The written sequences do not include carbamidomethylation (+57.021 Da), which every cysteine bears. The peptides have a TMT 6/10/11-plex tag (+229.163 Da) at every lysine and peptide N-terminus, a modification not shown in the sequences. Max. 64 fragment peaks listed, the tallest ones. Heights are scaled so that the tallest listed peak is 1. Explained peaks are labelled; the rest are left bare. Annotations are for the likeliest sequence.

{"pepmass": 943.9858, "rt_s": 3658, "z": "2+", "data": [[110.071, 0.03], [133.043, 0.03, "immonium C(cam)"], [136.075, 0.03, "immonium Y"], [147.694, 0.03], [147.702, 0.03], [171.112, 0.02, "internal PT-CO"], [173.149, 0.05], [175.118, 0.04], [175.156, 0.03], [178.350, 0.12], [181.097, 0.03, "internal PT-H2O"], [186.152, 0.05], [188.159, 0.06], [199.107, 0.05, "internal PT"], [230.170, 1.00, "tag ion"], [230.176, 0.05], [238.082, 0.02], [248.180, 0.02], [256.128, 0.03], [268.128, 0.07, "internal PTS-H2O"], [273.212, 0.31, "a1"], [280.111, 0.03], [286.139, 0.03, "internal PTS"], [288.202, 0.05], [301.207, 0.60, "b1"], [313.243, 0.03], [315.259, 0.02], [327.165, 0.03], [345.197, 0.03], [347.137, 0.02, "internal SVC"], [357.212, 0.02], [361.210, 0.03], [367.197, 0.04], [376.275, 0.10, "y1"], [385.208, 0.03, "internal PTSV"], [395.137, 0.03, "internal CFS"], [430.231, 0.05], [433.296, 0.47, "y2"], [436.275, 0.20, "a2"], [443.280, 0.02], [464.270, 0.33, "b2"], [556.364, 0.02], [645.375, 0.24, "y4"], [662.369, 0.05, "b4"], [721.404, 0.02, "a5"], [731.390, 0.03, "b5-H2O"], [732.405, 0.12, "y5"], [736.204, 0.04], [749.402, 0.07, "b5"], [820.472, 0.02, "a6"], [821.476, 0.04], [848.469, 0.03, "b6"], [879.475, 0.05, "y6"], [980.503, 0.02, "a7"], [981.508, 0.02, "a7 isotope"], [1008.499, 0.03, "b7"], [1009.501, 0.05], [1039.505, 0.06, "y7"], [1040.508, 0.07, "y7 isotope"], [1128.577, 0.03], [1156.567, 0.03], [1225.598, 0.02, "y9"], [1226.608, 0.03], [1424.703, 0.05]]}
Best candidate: AYPTSVCFSPDGK
Chance of being right: 0.99
Calculated monoisotopic mass: 1885.9650 Da | Mass error: -4.2 ppm | Matched intensity: 78% | Backbone bonds with an ion: 10 of 12 | From protein: Peptidylprolyl isomerase domain and WD repeat-containing protein 1 (PPWD1, Q96BP3) | Location: 281-293

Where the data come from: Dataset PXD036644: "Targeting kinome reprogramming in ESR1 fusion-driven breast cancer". The study covers Homo sapiens and Mus musculus. Experimental condition: material: patient-derived xenograft tumor; clinical group: ER-positive breast cancer; fraction: 05. The digestion used trypsin. Spectra were recorded on LTQ Orbitrap using HCD fragmentation.